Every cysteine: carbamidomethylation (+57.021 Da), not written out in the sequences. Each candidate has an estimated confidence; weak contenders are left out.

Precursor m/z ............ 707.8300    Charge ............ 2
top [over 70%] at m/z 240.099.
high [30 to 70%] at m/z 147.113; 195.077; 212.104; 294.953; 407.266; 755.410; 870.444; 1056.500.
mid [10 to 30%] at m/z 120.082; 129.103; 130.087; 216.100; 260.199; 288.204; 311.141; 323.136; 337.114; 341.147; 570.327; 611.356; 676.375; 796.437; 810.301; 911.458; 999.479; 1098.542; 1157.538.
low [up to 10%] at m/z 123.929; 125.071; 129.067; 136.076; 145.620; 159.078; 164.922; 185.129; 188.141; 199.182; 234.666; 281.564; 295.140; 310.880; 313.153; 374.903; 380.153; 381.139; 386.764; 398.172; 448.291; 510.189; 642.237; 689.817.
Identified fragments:
147.113	y1
260.199	y2
407.266	y3
570.327	y4
755.410	y6
870.444	y7
999.479	y8
1056.500	y9
1157.538	y10
129.103	y1-18
130.087	y1-17
240.099	b2-18
341.147	b3-18
398.172	b4-18
642.237	b6-18
159.078	TG internal
216.100	NT internal
311.141	YF internal
120.082	imm(F)
136.076	imm(Y)
Proposed sequence: [Acetyl]-TNTGEDGQYFLK
ID confidence: high, 99%
Could also be: none close
Chemical formula: C62H91N15O23
Error: +3.0 ppm
Share of listed intensity explained: 56%
Precursor neutral mass: 1413.645 Da

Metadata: The sample analysed here came from Homo sapiens. Peptides were generated by digestion with trypsin. Fragmentation technique: HCD.